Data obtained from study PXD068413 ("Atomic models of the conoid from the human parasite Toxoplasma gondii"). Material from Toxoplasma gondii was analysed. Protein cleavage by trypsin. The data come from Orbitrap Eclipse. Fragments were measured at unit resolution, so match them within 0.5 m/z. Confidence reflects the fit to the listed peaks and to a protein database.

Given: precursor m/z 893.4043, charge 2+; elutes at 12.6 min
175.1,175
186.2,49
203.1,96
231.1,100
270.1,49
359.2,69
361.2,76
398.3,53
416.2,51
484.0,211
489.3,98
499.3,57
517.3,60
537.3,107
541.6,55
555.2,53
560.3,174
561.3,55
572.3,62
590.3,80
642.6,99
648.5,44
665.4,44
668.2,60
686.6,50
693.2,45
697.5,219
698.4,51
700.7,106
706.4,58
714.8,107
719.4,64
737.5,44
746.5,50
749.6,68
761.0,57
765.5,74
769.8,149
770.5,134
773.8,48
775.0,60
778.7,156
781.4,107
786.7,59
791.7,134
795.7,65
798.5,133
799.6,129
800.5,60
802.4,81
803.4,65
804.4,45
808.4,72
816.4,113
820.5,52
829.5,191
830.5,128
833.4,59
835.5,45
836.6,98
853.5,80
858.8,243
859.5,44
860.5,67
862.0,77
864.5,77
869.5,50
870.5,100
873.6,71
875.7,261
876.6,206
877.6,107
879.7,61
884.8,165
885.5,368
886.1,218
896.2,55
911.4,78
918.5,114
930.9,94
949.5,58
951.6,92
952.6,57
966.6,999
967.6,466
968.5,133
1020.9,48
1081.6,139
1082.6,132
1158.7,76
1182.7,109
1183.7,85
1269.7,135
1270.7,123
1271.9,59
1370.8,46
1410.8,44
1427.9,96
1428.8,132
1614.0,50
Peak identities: y1 +R = 175.1, y3 +GE = 361.2, y4 +Q = 489.3, y5 +A = 560.3, y6 +H = 697.5, y7 +T = 798.5, y8 +A = 869.5, y9 +P = 966.6, y9^2 = 484.0, y10 +D = 1081.6, y11 +T = 1182.7, y12 +S = 1269.7, y13 +T = 1370.8, y14 +G = 1427.9, y15^2 +Q = 778.7, b2 +TE = 231.1, b3 +Q = 359.2, b4 +G = 416.2, b5 +T = 517.3, b8 +STD = 820.5, y7-NH3 = 781.4, y9-NH3 = 949.5, y14-NH3 = 1410.8, b4-H2O = 398.3, b5-H2O = 499.3, b8-H2O = 802.4, a2 = 203.1, p-H2O^2 = 884.8, y5 iso1 = 561.3, y6 iso1 = 698.4, y9 iso1 = 967.6, y11 iso1 = 1183.7, y12 iso1 = 1270.7
Peptide matches:
1. TEQGTSTDPATHAQGER: almost certain
PTMs: none
Chemical formula: C70H112N24O31
Error: +0.8 ppm
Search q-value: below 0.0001
Protein: Uncharacterized protein (TGME49_209680, S8GKF2)
Neutral mass: 1784.794 Da